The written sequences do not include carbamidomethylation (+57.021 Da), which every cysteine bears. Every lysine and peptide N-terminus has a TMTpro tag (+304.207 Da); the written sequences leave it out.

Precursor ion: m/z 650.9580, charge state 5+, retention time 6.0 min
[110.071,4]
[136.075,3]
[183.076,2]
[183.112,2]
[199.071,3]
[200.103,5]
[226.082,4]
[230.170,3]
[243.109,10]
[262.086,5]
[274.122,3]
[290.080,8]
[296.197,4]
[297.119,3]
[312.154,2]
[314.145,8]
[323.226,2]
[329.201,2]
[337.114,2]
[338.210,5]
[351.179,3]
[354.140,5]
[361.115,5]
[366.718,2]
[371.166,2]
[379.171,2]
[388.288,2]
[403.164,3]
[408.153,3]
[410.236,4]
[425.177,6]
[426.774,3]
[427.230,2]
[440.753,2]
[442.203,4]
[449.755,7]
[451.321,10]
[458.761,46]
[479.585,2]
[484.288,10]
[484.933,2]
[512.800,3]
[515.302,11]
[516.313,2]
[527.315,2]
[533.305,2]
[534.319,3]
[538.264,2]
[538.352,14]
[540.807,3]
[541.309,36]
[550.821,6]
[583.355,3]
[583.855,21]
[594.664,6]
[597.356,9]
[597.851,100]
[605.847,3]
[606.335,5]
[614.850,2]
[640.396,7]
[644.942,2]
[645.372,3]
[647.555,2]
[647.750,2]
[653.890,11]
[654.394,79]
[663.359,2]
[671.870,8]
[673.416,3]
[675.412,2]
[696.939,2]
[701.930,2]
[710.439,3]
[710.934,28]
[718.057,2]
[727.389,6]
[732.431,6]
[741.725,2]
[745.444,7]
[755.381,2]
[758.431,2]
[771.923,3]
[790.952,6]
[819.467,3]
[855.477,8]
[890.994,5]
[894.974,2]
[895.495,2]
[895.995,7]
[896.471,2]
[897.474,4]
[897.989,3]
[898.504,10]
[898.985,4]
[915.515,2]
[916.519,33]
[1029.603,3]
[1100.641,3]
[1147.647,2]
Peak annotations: {"imm. H": 110.071, "AQ internal": 200.103, "QN internal": 243.109, "CE-28 internal": 262.086, "IC internal": 274.122, "CE internal": 290.080, "AQN internal": 314.145, "y3-18^2+": 329.201, "y3^2+": 338.210, "CEA internal": 361.115, "y4^2+": 366.718, "QNQ internal": 371.166, "PSGH internal": 379.171, "ICE internal": 403.164, "y5^2+": 410.236, "b2^2+": 426.774, "NQAL internal": 427.230, "AQNQ internal": 442.203, "y6-18^2+": 449.755, "y1": 451.321, "y6^2+": 458.761, "b3^2+": 484.288, "b4^2+": 512.800, "y7^2+": 515.302, "y2": 538.352, "b5^2+": 541.309, "y8^2+": 550.821, "b6^2+": 597.851, "y9-18^2+": 605.847, "y9-17^2+": 606.335, "y9^2+": 614.850, "precursor-17^5+": 647.555, "precursor-17^5+ isotope": 647.750, "b7^2+": 654.394, "y10-17^2+": 663.359, "y10^2+": 671.870, "y3": 675.412, "b8-18^2+": 701.930, "b8^2+": 710.934, "y11-17^2+": 727.389, "y4": 732.431, "b9^2+": 790.952, "y5": 819.467, "b10^2+": 855.477, "b11^2+": 890.994, "y6-18": 898.504, "y6": 916.519, "y7": 1029.603, "y8": 1100.641}
Peptide: KDDGGIIICEAQNQALPSGHSK (99%)
Elemental formula: C121[13C]21H235N33[15N]6O44S | Precursor mass error: -1.9 ppm | Matched intensity: 74% | Backbone bonds with an ion: 20 of 21 | Taxon: Homo sapiens

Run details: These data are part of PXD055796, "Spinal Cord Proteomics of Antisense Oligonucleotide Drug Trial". organism=Homo sapiens. Protease: trypsin. Tandem mass spectra were obtained on Orbitrap Astral by means of HCD fragmentation.